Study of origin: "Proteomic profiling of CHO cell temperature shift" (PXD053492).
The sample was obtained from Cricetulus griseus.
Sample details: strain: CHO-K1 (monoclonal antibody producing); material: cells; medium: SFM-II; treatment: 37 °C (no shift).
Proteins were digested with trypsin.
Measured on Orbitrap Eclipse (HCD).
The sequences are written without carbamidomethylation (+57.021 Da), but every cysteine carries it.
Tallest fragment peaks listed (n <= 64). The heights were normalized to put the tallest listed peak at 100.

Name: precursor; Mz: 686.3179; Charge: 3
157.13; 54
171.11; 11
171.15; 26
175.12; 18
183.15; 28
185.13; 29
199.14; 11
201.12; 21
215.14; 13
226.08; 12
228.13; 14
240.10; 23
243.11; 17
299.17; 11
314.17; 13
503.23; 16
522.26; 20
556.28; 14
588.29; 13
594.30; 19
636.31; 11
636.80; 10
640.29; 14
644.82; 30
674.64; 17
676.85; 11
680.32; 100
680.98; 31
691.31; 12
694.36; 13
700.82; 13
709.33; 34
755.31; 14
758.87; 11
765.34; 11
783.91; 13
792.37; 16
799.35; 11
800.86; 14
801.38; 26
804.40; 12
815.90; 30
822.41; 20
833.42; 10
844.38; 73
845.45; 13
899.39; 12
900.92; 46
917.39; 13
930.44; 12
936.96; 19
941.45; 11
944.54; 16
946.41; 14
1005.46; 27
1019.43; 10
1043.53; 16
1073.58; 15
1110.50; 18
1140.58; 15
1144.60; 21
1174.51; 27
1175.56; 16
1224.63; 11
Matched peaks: y5²⁺ (299.17), y7 +GM[Oxidation] (801.38), y8 +E (930.44), y9 +I (1043.53), y9²⁺ (522.26), y10 +P (1140.58), b2 +VA (171.11), b8 (917.39), b16²⁺ (899.39), b10-NH3 (1110.50), p-H2O³⁺ (680.32)
Putative IDs:
1. VAHSFNCTPIEGM[Oxidation]LSHQL, possible, 50%